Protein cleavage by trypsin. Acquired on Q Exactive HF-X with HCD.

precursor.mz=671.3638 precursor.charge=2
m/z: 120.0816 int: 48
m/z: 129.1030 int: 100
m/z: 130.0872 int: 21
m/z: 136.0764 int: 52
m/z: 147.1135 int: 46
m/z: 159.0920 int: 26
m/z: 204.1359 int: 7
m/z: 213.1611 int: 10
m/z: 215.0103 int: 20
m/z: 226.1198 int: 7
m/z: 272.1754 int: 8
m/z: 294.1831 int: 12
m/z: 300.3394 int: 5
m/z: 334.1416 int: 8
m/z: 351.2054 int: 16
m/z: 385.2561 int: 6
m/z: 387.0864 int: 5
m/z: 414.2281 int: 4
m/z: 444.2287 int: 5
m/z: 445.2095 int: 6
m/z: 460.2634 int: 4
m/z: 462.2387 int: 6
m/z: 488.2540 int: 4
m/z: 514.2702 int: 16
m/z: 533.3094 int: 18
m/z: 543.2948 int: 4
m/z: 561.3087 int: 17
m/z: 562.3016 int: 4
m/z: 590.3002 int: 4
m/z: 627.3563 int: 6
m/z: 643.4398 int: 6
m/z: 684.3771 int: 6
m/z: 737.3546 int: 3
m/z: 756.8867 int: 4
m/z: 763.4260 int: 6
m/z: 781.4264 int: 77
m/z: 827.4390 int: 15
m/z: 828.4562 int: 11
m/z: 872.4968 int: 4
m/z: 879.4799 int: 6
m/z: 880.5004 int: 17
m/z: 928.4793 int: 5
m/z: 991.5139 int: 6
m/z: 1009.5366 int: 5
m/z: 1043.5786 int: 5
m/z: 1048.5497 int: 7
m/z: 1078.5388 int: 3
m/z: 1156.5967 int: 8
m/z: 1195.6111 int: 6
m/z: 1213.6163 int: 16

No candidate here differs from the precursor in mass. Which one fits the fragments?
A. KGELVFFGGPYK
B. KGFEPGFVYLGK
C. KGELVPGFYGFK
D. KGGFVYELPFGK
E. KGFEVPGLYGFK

E fits best. b and y ion matches: 4 for A, 8 for B, 10 for C, 7 for D and 17 for E.

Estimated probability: 99%
Matched peaks:
120.0816  F immonium
129.1030  y(1)-H2O
130.0872  y(1)-NH3
136.0764  Y immonium
147.1135  y(1)
294.1831  y(2)
334.1416  GFE internal
351.2054  y(3)
444.2287  b(4)-H2O
445.2095  b(4)-NH3
462.2387  b(4)
488.2540  PGLYG internal
514.2702  y(4)
533.3094  a(5)
543.2948  b(5)-H2O
561.3087  b(5)
627.3563  y(5)
684.3771  y(6)
781.4264  y(7)
828.4562  b(8)
880.5004  y(8)
991.5139  b(9)
1009.5366  y(9)
1048.5497  b(10)
1156.5967  y(10)
1195.6111  b(11)
1213.6163  y(11)